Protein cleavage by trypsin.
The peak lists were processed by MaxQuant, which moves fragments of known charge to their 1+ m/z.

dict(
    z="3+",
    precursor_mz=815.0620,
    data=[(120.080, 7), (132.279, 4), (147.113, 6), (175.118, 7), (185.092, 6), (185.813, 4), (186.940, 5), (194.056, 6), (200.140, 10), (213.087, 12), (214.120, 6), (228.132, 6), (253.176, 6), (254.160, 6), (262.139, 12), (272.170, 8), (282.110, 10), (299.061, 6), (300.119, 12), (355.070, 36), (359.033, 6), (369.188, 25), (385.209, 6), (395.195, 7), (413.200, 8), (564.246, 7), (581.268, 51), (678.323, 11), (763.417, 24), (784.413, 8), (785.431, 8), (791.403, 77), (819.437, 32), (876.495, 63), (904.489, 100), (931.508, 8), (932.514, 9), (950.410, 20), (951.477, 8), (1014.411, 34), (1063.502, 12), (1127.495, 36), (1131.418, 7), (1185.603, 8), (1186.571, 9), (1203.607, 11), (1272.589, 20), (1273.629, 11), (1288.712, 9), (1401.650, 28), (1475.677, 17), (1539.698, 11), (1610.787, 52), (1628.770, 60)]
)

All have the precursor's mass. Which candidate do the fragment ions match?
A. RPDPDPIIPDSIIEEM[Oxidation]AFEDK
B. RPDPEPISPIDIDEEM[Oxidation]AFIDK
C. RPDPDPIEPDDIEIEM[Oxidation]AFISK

Option A. Matched b and y fragment ions: 13 for A, 4 for B and 6 for C.

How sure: secure, 99%
Fragment assignments: [(120.080, "imm. F"), (147.113, "y1"), (185.092, "int. PD-CO"), (213.087, "int. PD"), (254.160, "b2"), (262.139, "y2"), (282.110, "int. PDS-H2O"), (300.119, "int. PDS"), (369.188, "b3"), (413.200, "int. IPDS"), (564.246, "y9^2"), (581.268, "b5"), (678.323, "b6"), (791.403, "b7"), (876.495, "a8"), (904.489, "b8"), (950.410, "y8-CH4SO"), (1014.411, "y8"), (1127.495, "y9"), (1185.603, "b11-H2O"), (1186.571, "b11-NH3"), (1203.607, "b11"), (1539.698, "y13")]